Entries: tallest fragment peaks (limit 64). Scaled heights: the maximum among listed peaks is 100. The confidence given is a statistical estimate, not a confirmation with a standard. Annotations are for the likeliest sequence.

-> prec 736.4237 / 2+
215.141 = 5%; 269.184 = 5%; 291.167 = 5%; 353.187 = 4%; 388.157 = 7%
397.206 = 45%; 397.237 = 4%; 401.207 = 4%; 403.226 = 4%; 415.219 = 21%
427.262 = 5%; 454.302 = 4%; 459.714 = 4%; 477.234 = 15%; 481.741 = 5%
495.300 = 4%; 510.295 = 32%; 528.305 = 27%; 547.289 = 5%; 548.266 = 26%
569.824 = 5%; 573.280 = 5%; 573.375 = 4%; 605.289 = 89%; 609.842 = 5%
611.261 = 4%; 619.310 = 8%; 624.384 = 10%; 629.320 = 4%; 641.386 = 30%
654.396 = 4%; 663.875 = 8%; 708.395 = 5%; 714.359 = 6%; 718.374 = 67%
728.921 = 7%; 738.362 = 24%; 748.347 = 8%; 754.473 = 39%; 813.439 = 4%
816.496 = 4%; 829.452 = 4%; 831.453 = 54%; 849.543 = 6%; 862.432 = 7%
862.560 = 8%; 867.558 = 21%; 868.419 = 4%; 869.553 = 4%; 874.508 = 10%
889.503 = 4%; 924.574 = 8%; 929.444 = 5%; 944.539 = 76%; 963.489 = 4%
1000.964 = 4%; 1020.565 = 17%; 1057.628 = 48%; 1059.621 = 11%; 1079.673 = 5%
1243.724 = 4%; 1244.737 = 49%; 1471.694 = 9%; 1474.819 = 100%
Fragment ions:
mz,ion
291.167,y(3) +SGK
477.234,y(5) +GE
548.266,y(6) +A
605.289,y(7) +G
718.374,y(8) +L
831.453,y(9) +L
944.539,y(10) +L
1057.628,y(11) +L
1243.724,y(12) +K[+58.0055]
415.219,b(3) +EVK[+58.0055]
528.305,b(4) +L
641.386,b(5) +L
754.473,b(6) +L
867.558,b(7) +L
924.574,b(8) +G
813.439,y(9)-H2O
397.206,b(3)-H2O
510.295,b(4)-H2O
849.543,b(7)-H2O
Likeliest peptide: EVK[+58.0055]LLLLGAGESGK
Match confidence: more likely than not, 75%
Competing matches: anything else (less likely, 25%)
Observed mass: 1470.833 Da

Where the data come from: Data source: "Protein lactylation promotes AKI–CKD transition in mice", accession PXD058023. Source species: Mus musculus. Recorded for this sample: material: kidney. The protein sample was treated with trypsin for digestion. The measurements were made on timsTOF Pro. Charge deconvolution was applied to those fragments whose charge was readable.